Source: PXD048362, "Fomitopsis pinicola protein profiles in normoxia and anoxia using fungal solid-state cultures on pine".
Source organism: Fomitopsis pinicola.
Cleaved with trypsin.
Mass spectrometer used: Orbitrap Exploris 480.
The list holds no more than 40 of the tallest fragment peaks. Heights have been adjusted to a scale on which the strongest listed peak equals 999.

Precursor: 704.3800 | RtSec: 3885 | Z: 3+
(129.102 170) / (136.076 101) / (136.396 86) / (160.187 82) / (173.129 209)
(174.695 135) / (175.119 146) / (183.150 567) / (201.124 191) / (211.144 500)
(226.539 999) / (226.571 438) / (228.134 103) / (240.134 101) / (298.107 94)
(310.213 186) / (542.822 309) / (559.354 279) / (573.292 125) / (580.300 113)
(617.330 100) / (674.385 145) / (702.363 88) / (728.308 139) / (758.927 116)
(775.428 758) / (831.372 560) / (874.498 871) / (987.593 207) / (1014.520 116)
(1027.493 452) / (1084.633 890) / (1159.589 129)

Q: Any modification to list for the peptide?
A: No.

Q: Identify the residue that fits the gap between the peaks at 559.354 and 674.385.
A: Observed 115.031, residue mass 115.027, matched to aspartate (D).

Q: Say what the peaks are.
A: 173.129 a2, 175.119 y1, 183.150 PL-CO internal, 201.124 b2, 211.144 PL internal, 310.213 VPL internal, 542.822 y10^2, 559.354 y5, 573.292 b5, 674.385 y6, 775.428 y7, 831.372 b7, 874.498 y8, 987.593 y9, 1027.493 b9, 1084.633 y10

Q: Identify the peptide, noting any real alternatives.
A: SLEKDEEPVPLVTDTVIAR, probability 99%